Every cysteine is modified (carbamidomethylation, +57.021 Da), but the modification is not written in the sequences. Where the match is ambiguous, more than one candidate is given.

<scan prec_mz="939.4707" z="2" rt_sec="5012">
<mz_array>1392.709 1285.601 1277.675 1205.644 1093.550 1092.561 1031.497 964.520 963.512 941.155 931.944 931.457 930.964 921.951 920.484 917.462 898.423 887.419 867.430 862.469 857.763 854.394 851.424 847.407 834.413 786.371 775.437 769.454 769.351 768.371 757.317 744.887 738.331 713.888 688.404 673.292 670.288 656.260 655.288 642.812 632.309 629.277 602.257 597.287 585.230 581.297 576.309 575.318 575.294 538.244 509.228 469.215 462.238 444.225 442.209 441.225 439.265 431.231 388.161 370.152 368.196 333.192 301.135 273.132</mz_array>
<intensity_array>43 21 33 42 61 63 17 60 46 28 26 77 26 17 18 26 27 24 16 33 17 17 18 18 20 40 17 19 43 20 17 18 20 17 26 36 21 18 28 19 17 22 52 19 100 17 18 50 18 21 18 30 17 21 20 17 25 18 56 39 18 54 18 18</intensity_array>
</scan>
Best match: WNSVEALESSSILEWK - 99%
PTMs: none; Elemental formula: C85H128N20O28; Monoisotopic mass: 1876.9207 Da; Backbone bonds with an ion: 8 of 15; Protein: CBS domain-containing protein (XAT740_LOCUS2220, A0A813RQT3); Position in protein: 109-124; Observed mass: 1876.927 Da; Residues whose order the peaks leave open: W1-N2, V4-S9, W15-K16
Peak assignments: 388.161 b3, 333.192 y2, 575.318 y4, 370.152 b3-H2O, 862.469 y7, 469.215 b4-H2O, 688.404 y5, 930.964 p-NH3 2+, 1285.601 b12-H2O, 670.288 b6-NH3, 444.225 y3-H2O, 301.135 b2, 273.132 a2, 775.437 y6, 462.238 y3

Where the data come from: organism=Adineta vaga. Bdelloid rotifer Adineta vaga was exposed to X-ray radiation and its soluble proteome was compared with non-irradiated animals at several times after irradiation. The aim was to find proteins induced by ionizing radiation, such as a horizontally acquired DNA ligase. Sample conditions: material: whole animal soluble protein extract. The proteins underwent trypsin digestion. Tandem mass spectra were obtained on timsTOF Pro.